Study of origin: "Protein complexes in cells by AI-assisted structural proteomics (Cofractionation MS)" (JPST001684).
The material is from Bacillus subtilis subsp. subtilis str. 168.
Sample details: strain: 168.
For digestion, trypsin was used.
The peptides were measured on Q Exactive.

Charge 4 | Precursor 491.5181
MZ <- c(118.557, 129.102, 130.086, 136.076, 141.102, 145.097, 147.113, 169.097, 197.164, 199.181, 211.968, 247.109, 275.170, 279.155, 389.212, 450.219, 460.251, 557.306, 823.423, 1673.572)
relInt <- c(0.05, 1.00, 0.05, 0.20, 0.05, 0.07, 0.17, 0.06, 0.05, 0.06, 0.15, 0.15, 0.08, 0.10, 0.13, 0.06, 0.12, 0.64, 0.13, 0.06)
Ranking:
#1 KLLDGTYKVDTATPANQK	0.90
Mods: none; Monoisotopic mass: 1962.0422 Da; Error: +0.6 ppm; Bond coverage: 5 of 17; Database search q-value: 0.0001; Source protein: Flagellin (hag, P02968); Protein's organism: Bacillus subtilis; Order taken from the database: K1-T13
Labelled peaks: 129.10: y_1-H2O, 130.09: y_1-NH3, 136.08: immonium Y, 141.10: int PA-CO, 147.11: y_1, 169.10: int PA, 275.17: y_2, 279.16: y_5++, 389.21: y_3, 460.25: y_4, 557.31: y_5